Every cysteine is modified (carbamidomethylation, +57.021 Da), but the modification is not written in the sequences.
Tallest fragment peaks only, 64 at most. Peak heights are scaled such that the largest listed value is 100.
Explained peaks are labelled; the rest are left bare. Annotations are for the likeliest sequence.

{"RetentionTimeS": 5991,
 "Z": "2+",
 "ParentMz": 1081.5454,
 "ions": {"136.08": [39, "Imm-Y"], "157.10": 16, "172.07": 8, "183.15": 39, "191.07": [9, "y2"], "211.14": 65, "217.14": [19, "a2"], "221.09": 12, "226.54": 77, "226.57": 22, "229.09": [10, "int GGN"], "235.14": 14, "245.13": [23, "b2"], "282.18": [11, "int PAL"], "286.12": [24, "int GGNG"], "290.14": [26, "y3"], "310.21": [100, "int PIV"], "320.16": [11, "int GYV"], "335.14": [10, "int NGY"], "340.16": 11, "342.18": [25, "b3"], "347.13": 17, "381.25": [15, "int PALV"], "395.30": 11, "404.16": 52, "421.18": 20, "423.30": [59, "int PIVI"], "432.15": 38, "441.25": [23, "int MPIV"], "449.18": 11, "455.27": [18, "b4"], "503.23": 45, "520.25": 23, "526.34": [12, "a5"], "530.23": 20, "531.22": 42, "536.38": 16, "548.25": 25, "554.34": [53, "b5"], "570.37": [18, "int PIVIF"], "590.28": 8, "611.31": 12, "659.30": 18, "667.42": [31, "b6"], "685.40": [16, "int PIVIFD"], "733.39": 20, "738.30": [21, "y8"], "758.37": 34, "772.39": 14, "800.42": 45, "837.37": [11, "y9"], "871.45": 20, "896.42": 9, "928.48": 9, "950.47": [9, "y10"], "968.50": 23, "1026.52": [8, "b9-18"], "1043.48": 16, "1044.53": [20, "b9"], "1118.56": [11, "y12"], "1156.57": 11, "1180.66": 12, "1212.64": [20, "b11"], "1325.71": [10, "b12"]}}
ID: IMPIVIFDDPALVGGNGYVGD, 99%
Modifications: none | Calculated mass: 2161.0765 Da | Matched intensity: 44% | Bonds covered: 11 of 20 | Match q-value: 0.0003 | Cleavage: one end was not made by the enzyme | Stretches of unproven order: I1-M2, F7-D9, P10-A11, G14-Y18, G20-D21

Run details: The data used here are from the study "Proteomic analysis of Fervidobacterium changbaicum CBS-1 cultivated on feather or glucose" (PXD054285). The origin of the sample is Fervidobacterium changbaicum. Bead-beating protein extraction, short SDS-PAGE migration, single band excision, cysteine alkylation, trypsin digestion; Exploris 480 data-dependent acquisition, label-free spectral counting. Sample details: strain: CBS-1; genome: CP026721. The digest was prepared with trypsin. Instrument = Orbitrap Exploris 480.